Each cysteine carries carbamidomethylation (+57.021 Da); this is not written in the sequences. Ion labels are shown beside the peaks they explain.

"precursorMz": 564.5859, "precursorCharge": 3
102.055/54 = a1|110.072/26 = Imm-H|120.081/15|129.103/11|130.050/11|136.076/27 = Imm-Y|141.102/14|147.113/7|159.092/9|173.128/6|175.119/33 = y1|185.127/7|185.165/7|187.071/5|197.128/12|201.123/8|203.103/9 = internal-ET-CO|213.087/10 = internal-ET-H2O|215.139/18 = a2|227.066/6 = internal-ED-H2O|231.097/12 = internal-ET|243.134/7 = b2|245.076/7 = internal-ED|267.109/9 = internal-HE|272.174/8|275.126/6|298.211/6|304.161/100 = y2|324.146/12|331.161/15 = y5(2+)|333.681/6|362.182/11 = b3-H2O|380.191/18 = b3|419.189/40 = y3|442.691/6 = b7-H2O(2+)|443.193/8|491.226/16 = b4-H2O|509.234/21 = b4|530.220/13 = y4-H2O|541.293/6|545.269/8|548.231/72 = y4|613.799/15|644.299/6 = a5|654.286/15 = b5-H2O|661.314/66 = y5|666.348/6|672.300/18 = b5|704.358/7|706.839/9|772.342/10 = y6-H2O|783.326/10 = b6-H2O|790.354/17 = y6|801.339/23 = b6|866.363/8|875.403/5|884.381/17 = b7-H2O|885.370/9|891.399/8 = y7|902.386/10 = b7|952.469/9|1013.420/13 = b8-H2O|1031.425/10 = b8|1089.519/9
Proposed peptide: Q[Deamidated]LHEYETELEDER (0.99)
Modifications: deamidation on Q1; Backbone bonds with an ion: 11 of 12; Taxon: Homo sapiens; Observed mass: 1690.736 Da; Order not shown by the fragments: Q1-L2

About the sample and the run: Sample species: Homo sapiens. Conditions of this sample: material: formalin-fixed paraffin-embedded tumor tissue; clinical group: diffuse large B-cell lymphoma; mixed: patient tumor and super-SILAC cell line standard; extract: tryptic peptides, strong anion exchange fractionation. Proteins were cut into peptides with trypsin. Precursor fragmentation: HCD.